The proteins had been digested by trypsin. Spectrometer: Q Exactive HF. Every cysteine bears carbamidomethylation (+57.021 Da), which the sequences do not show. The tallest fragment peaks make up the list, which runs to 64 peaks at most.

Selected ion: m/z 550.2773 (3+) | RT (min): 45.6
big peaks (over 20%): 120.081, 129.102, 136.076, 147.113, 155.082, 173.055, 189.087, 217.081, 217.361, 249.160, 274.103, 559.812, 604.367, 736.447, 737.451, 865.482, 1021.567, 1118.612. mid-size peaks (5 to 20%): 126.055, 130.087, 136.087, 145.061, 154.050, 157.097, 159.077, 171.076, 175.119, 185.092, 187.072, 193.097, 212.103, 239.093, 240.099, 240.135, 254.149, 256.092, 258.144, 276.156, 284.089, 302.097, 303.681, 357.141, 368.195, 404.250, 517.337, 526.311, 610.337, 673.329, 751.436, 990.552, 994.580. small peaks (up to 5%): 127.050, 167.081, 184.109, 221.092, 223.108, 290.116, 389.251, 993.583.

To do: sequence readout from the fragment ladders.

Precursor m/z 550.2773, charge 3+, neutral mass 1647.810 Da.

The y series goes from the C-terminus, and its starting value is water plus a proton (19.018):
y1 147.113: +128.095 = K
y2 276.156: +129.043 = E
y3 404.250: +128.094 = K
y4 517.337: +113.087 = L/I
y5 604.367: +87.030 = S
y6 751.436: +147.069 = F
y7 865.482: +114.046 = N
y 1021.567: +156.085 = a mass that would fit R, or G + V
y 1118.612: +97.045 = P
From the end of the y ladder to the whole peptide (MH+): 530.21 = a gap, not read here

The b-ion series, read from the N-terminus, with a start of 1.007 (one proton):
b2 173.055: +172.048 = a mass that would fit D + G
b3 302.097: +129.042 = E

b 302.097 plus y 1118.612 differs from the neutral mass plus two protons by 229.12 = a mass that would fit Q + T

Together the steps give [172.048 Da]E[229.12 Da]P[156.085 Da]NFSLKEK, with each open stretch written as its mass. Read L as L or I.

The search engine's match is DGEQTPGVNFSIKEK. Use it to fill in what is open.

172.048: DG, 172.048 by calculation
229.12: QT, 229.106 by calculation
156.085: GV, 156.090 by calculation
The peptide's calculated mass is 1647.810 Da.

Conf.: 99%
Peak annotations:
imm F: 120.081
y1-18: 129.102
y1-17: 130.087
a2: 145.061
y1: 147.113
b2: 173.055
internal-PGV: 254.149
y2-18: 258.144
a3: 274.103
y2: 276.156
b3-18: 284.089
b3: 302.097
internal-PGVN: 368.195
y3: 404.250
y4: 517.337
y10^2: 559.812
y5: 604.367
y11^2: 610.337
y6: 751.436
y7: 865.482
y9: 1021.567
y10: 1118.612